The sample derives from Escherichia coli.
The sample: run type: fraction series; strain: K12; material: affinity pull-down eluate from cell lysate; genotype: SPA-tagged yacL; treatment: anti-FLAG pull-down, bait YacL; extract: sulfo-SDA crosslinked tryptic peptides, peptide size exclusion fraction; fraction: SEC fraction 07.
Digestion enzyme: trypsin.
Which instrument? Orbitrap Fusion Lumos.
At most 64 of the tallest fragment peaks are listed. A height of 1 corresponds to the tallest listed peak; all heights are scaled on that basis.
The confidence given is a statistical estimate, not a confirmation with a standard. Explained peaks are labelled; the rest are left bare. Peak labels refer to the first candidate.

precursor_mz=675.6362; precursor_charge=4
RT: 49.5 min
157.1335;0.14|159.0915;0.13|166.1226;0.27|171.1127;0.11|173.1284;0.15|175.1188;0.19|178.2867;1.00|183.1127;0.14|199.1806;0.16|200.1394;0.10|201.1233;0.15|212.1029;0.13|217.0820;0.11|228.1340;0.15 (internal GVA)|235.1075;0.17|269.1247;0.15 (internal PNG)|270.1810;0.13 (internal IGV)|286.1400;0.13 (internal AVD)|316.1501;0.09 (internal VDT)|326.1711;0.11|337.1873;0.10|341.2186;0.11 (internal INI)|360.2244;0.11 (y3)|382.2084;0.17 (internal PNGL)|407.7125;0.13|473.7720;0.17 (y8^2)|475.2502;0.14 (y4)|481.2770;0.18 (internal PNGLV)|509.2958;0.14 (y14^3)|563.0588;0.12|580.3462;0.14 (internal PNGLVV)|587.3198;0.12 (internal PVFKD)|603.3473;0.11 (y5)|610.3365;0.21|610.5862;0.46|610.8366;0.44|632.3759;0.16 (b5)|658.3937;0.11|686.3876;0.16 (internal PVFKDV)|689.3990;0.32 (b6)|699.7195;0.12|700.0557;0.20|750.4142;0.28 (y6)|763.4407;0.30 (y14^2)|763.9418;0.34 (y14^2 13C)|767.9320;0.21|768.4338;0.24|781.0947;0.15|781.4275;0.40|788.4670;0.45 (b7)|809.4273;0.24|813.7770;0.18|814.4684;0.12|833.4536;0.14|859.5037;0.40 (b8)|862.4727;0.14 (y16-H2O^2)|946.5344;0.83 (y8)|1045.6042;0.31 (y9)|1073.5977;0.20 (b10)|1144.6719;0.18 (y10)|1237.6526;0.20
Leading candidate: KYINIGVAVDTPNGLVVPVFKDVNK
Est. probability: 99%
Chemical formula: C125H203N31O35 | Mass error: +3.7 ppm | Intensity explained: 47% | Bond coverage: 13 of 24 | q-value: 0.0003 | Protein: Dihydrolipoyllysine-residue acetyltransferase component of pyruvate dehydrogenase complex (aceF, P06959) | Residues: 492-516 | Species: Escherichia coli | Measured neutral mass: 2698.516 Da